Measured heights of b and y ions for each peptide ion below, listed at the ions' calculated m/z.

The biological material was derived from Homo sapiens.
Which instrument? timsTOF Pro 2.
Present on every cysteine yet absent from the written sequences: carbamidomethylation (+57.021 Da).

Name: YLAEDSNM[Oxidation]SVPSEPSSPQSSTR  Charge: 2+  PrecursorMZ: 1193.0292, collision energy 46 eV
592.261 13 b5
675.342 100 y6
762.374 38 y7
946.459 53 y9
1027.404 28 b9
1075.501 61 y10
1126.472 42 b10
1259.586 81 y12
1439.599 44 b13
1445.687 48 y14

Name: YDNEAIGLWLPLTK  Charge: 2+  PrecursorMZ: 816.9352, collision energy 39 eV
279.098 100 b2
361.245 71 y3
458.297 75 y4
522.183 49 b4
593.220 67 b5
706.304 60 b6
757.461 79 y6
763.326 88 b7
870.545 59 y7
927.566 96 y8
1240.730 36 y11

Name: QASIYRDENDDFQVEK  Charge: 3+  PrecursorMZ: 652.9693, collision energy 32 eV
276.155 44 y2
375.224 34 y3
383.193 39 y6^2
503.282 30 y4
650.351 35 y5
697.813 53 y11^2
719.383 36 b6
765.378 31 y6
779.344 56 y12^2
835.886 47 y13^2
879.402 54 y14^2
880.405 100 y7
905.898 33 b15^2
914.921 40 y15^2
963.453 30 b8
994.448 30 y8
1077.496 25 b9
1123.490 31 y9

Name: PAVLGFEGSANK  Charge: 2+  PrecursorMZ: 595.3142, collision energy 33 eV
261.156 23 y2
268.166 28 b3
381.250 45 b4
438.271 54 b5
476.246 36 y5
605.289 74 y6
714.382 34 b7
752.357 31 y7
809.379 100 y8
922.463 21 y9
929.473 36 b10
1021.531 70 y10
1092.568 38 y11

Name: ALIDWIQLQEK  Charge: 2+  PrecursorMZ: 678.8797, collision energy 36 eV
276.155 92 y2
404.214 78 y3
517.298 63 y4
599.319 100 b5
645.357 59 y5
712.403 59 b6
758.441 93 y6
944.520 97 y7
1059.547 81 y8
1172.631 31 y9

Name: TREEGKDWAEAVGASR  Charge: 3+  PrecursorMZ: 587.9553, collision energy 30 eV
390.210 53 y4
408.696 100 b7^2
489.278 90 y5
501.736 50 b8^2
516.241 39 b4
560.315 40 y6
573.263 42 b5
637.294 67 b11^2
686.828 54 b12^2
688.334 35 y13^2
689.358 30 y7
701.358 18 b6
715.339 46 b13^2
750.857 38 b14^2
760.395 59 y8
816.385 57 b7
1061.501 35 y10
1073.501 4 b9

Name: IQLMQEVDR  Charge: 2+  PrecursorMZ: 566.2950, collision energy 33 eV
242.150 19 b2
290.146 29 y2
355.234 32 b3
518.257 29 y4
646.315 34 y5
777.356 73 y6
890.440 100 y7
1018.499 22 y8

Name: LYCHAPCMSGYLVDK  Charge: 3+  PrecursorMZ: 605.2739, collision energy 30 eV
277.155 52 b2
361.208 100 y3
437.185 55 b3
451.686 91 b7^2
574.244 33 b4
585.270 74 y10^2
637.356 30 y5
645.281 91 b5
694.377 49 y6
727.307 85 b12^2
769.333 61 y13^2
781.409 9 y7
850.865 62 y14^2
902.365 58 b7
912.450 50 y8
1033.405 58 b8

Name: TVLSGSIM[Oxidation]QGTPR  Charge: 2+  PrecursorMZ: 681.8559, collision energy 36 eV
272.172 78 y2
401.239 54 b4
430.241 48 y4
558.299 77 y5
705.335 31 y6
805.412 54 b8
818.419 51 y7
905.451 26 y8
962.472 30 y9
1049.504 100 y10
1162.589 46 y11

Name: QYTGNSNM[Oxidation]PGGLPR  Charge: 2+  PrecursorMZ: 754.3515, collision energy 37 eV
272.172 51 y2
292.129 100 b2
385.256 78 y3
596.352 61 y6
765.316 58 b7
857.430 70 y8
912.352 33 b8
1058.505 28 y10
1115.526 61 y11
1216.574 53 y12
1236.531 29 b12

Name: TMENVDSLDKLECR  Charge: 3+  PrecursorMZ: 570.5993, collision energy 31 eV
335.150 33 y2
362.138 5 b3
464.192 21 y3
467.245 28 y7^2
568.274 25 y9^2
577.276 22 y4
617.808 24 y10^2
674.830 2 y11^2
705.371 23 y5
739.351 100 y12^2
804.871 29 y13^2
820.398 19 y6
933.482 16 y7
1135.541 10 y9
1234.610 19 y10

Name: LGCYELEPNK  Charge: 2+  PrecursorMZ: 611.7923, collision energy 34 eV
261.156 53 y2
331.143 73 b3
358.208 80 y3
487.251 41 y4
600.335 37 y5
623.249 57 b5
729.378 89 y6
736.333 100 b6
865.376 54 b7
892.441 38 y7
1052.472 47 y8
1109.493 52 y9

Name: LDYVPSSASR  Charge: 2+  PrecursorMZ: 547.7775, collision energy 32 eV
392.182 18 b3
507.252 23 y5
604.305 100 y6
703.373 17 y7
833.404 13 b8
866.437 16 y8
981.464 10 y9